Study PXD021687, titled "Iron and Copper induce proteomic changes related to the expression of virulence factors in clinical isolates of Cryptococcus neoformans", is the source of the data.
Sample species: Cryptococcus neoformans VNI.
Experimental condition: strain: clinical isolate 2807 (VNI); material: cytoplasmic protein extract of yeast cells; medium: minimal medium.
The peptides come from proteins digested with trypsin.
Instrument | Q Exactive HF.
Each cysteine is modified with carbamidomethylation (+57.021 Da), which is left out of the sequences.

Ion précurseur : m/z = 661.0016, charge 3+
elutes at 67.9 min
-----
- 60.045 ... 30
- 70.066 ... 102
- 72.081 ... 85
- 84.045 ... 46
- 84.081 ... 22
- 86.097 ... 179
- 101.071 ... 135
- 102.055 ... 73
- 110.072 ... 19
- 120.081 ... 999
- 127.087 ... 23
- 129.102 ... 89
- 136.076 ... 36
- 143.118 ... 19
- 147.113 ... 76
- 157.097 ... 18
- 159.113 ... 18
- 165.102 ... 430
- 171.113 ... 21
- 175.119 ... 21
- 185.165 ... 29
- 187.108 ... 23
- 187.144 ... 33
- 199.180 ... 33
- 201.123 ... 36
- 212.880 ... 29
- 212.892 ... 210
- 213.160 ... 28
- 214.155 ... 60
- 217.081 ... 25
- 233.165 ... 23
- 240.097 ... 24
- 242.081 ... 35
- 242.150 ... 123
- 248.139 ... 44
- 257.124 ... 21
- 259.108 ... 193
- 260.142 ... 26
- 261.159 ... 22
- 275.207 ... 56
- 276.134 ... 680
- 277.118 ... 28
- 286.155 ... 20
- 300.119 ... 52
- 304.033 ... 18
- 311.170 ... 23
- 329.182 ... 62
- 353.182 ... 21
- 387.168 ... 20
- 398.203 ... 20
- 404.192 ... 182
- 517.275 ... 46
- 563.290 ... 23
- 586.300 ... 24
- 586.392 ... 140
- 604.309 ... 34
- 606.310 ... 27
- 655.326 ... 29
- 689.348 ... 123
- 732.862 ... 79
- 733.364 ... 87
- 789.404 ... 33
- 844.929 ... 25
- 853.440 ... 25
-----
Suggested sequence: FQQLSPSDSEFEPTIKK (0.90)
Mods: none; Elemental formula: C89H137N21O30; Error: -0.5 ppm; Share of listed intensity explained: 75%; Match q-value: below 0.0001; Protein match: HHE domain-containing protein (CNAG_00315, J9VIQ1); Position in protein: 127-143; Taxon: Cryptococcus neoformans; Observed mass: 1979.983 Da; Order not shown by the fragments: F1-Q2, P6-E12, P13-I15
Assigned peaks: 147.113 is y1, 275.207 is y2, 586.392 is y5, 689.348 is y12++, 732.862 is y13++, 789.404 is y14++, 853.440 is y15++, 276.134 is b2, 404.192 is b3, 517.275 is b4, 604.309 is b5, 129.102 is y1-H2O, 844.929 is y15-NH3++, 259.108 is b2-NH3, 387.168 is b3-NH3, 586.300 is b5-H2O, 248.139 is a2, 655.326 is parent-NH3+++, 201.123 is int. LS, 214.155 is int. QL-CO, 217.081 is int. SE, 242.150 is int. QL, 257.124 is int. QQ, 277.118 is int. EF, 300.119 is int. PSD, 311.170 is int. QLS-H2O, 329.182 is int. QLS, 60.045 is immonium S, 70.066 is immonium P, 84.045 is immonium E-H2O, 84.081 is immonium K-NH3, 86.097 is immonium L/I, 101.071 is immonium Q, 102.055 is immonium E, 120.081 is immonium F, 733.364 is y13++ isotope